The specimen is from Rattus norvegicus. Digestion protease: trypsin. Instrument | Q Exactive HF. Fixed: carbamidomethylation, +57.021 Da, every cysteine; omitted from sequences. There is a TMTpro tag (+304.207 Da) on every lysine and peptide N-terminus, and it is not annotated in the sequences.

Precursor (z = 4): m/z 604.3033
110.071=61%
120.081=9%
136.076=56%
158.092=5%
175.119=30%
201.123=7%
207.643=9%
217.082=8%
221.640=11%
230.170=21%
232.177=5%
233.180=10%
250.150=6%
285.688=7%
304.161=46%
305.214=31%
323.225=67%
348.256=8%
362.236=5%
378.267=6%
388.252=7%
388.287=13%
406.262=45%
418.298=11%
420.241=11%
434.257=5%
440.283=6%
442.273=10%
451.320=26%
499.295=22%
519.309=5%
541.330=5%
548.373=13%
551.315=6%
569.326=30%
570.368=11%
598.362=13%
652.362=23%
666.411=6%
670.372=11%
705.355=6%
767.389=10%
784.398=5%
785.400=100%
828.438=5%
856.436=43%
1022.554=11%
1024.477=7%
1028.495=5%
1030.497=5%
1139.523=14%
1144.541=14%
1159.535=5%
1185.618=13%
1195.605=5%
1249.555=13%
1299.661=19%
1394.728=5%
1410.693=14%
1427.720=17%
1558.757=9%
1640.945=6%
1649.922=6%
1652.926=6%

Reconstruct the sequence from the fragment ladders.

Precursor m/z = 604.3033, charge = 4+, neutral mass = 2413.184 Da.

y ions in order from the C-terminus, measured from water plus a proton (19.018):
y1 175.119: +156.101 = R
y2 304.161: +129.042 = E
y? 1022.554: +718.393 = a gap that this step does not resolve
y? 1185.618: +163.064 = Y
y? 1299.661: +114.043 = N
y? 1427.720: +128.059 = Q
y? 1558.757: +131.037 = M
From the last y ion to the intact peptide (MH+): 855.43 = a gap that this step does not resolve

b series, read from the N-terminus, beginning at a proton (1.007):
b1 406.262: +405.255 = T with the terminal +304.21
b2 569.326: +163.064 = Y
b3 670.372: +101.046 = T
b4 785.400: +115.028 = D
b5 856.436: +71.036 = A

That gives TYTDAMQNY(718.393 Da)ER; these steps do not settle the rest.

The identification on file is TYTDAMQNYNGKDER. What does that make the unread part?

- NGK(tmtpro)D: calculated 718.393, observed 718.393
Peptide mass: 2413.183 Da (calculated).

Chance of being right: 99%
Interpreted peaks: 785.400 b4, 136.076 Y immonium, 304.161 y2, 406.262 b1, 856.436 b5, 305.214 tag ion, 569.326 b2, 175.119 y1, 652.362 b3-H2O, 1299.661 y8, 1427.720 y9, 1410.693 y9-NH3, 1185.618 y7, 1022.554 y6, 670.372 b3, 767.389 b4-H2O, 1558.757 y10, 217.082 internal TD, 551.315 b2-H2O, 705.355 y9-H2O++, 378.267 a1, 541.330 a2, 158.092 y1-NH3, 828.438 a5